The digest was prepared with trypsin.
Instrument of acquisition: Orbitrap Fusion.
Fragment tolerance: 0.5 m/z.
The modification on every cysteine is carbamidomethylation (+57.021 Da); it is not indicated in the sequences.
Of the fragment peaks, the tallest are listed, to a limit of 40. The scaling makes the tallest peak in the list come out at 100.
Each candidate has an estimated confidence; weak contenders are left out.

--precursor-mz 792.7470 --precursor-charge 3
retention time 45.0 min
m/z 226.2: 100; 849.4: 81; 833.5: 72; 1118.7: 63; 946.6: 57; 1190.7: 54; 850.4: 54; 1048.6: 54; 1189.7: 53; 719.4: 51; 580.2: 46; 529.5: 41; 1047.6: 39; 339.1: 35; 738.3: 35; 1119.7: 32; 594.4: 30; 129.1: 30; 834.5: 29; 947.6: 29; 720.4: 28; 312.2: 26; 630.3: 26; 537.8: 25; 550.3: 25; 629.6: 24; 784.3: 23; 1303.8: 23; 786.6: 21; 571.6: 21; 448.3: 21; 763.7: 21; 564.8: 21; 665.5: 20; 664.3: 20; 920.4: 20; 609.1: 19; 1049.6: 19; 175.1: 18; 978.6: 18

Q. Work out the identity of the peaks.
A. y1 175.1; y4 448.3; b9++ 537.8; b4 550.3; b10++ 594.4; b11++ 629.6; b5 664.3; b12++ 665.5; y7 719.4; y7 13C 720.4; y8 833.5; y8 13C 834.5; b7 849.4; b7 13C 850.4; y9 946.6; y9 13C 947.6; y10 1047.6; y11 1118.7; y11 13C 1119.7; y12 1189.7

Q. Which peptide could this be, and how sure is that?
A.
* YRDDNGKPQIAATLNGTLATTR (near certain)